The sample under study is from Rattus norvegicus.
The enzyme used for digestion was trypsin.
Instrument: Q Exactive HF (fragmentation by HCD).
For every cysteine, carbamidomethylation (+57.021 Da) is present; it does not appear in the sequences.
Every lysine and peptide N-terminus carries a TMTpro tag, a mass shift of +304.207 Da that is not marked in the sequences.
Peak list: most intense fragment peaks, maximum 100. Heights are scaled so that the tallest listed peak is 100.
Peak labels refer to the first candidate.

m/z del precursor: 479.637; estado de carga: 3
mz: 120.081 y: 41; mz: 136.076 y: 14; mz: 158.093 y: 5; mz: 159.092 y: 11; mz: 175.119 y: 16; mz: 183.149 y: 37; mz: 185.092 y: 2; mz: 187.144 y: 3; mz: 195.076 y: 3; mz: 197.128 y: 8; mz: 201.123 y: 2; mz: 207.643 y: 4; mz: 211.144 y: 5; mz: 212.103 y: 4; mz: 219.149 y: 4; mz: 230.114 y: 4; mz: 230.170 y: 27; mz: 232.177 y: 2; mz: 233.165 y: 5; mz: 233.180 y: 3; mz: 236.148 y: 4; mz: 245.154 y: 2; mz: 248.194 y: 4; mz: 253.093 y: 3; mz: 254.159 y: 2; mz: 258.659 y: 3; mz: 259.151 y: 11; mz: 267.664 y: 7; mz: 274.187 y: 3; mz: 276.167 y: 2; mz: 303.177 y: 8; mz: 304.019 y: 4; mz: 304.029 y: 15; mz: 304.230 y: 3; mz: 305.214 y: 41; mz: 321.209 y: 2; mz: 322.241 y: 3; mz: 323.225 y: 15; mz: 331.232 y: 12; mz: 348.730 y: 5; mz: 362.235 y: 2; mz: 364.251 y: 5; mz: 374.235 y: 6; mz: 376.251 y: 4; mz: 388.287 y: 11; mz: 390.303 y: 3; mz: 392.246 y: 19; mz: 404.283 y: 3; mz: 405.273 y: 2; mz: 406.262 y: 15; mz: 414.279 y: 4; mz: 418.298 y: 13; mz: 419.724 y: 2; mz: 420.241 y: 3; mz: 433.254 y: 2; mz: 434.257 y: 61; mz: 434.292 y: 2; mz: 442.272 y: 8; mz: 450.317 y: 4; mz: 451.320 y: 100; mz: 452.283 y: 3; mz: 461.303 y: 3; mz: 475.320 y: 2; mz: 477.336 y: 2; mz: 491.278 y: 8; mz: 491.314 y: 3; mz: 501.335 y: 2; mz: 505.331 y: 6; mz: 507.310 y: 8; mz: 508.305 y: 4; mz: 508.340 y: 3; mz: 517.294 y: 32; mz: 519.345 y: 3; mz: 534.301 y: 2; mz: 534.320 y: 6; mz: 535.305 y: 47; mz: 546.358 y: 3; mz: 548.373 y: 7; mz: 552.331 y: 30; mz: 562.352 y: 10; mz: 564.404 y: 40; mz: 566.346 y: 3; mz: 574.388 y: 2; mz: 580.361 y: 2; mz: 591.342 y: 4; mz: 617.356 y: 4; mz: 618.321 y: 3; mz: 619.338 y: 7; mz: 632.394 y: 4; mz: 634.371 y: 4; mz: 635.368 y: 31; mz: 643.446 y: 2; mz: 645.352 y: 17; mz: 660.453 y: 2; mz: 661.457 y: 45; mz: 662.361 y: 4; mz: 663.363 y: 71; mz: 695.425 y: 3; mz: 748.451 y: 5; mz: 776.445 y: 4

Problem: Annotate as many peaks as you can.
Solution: 451.320 [y1 +K], 564.404 [y2 +L], 661.457 [y3 +P], 331.232 [y3++], 434.257 [b1 +E], 535.305 [b2 +T], 663.363 [b3 +Q], 776.445 [b4 +I], 434.292 [y1-NH3], 643.446 [y3-H2O], 517.294 [b2-H2O], 645.352 [b3-H2O], 406.262 [a1], 507.310 [a2], 635.368 [a3], 748.451 [a4], 183.149 [int(IP-CO)], 211.144 [int(IP)], 212.103 [int(TQ-H2O)], 230.114 [int(TQ)], 452.283 [int(QIPL)], 305.214 [whole tag]

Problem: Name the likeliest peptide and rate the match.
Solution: ETQIPLK (98%)

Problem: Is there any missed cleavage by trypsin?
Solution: There are none.

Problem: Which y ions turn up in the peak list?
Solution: y1, y2 and y3.